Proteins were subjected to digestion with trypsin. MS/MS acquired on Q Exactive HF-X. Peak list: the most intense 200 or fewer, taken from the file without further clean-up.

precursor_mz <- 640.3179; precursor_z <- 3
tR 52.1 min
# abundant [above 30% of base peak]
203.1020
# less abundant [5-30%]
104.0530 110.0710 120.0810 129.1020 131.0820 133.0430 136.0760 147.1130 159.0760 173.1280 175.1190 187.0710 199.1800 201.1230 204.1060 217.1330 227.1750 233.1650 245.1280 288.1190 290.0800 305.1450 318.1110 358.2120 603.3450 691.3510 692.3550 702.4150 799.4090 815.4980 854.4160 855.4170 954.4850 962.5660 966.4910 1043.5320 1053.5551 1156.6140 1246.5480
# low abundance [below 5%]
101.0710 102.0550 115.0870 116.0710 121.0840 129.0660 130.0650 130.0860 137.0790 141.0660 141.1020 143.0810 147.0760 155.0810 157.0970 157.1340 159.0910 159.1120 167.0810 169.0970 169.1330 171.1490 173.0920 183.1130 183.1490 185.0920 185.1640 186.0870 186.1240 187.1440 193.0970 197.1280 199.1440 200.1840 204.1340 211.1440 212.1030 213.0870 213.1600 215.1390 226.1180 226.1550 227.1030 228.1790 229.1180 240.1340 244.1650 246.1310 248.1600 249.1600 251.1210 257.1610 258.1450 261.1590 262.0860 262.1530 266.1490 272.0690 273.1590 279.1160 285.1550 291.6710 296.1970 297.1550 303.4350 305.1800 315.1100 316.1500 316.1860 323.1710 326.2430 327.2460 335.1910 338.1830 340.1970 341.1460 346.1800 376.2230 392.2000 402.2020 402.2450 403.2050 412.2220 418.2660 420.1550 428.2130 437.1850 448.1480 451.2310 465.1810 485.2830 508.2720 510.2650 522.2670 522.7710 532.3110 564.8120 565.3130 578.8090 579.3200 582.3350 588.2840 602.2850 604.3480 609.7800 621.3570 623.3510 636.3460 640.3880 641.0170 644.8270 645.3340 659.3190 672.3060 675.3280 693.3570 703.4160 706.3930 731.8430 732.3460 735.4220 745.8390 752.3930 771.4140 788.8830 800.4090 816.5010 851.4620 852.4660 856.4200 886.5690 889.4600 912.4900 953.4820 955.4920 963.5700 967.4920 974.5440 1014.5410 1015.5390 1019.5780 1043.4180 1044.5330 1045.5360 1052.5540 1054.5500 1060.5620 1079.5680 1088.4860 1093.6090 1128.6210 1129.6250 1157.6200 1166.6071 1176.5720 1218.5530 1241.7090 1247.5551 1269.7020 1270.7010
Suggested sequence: SAEC(+57.02)PGPAQKGYPFILPS
Assignment confidence: probable
Molecular formula: C87H131N21O26S
Mass error: +1.2 ppm
Explained intensity: 29%
Bond coverage: 8 of 17
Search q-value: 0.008
Neutral mass: 1917.932 Da
Residues the ladder does not order: S1-A2, P5-Y12, P17-S18
Assigned peaks: 101.0710 imm Q | 102.0550 imm E | 120.0810 imm F | 121.0840 imm F M+1 | 131.0820 a2 | 133.0430 imm C(cam) | 136.0760 imm Y | 137.0790 imm Y M+1 | 141.0660 b2-H2O | 159.0760 b2 | 185.0920 y2-H2O | 203.1020 y2 | 204.1060 y2 M+1 | 226.1180 internal GPA | 288.1190 b3 | 297.1550 internal PAQ | 315.1100 internal C(+57.02)PG | 316.1860 y3 | 323.1710 internal PGPA | 358.2120 internal PFI | 420.1550 a4 | 448.1480 b4 | 451.2310 internal PGPAQ | 579.3200 internal PGPAQK | 645.3340 internal PAQKGY | 672.3060 b13²⁺ | 745.8390 b14²⁺ | 1218.5530 a12 | 1246.5480 b12 | 1247.5551 b12 M+1
Looks chimeric with: LSLDVEIATYR (2+), giving 175.1190 y1 | 201.1230 b2 | 338.1830 y2 | 510.2650 y4 | 623.3510 y5 | 752.3930 y6 | 851.4620 y7 | 966.4910 y8 | 1079.5680 y9 | 1166.6071 y10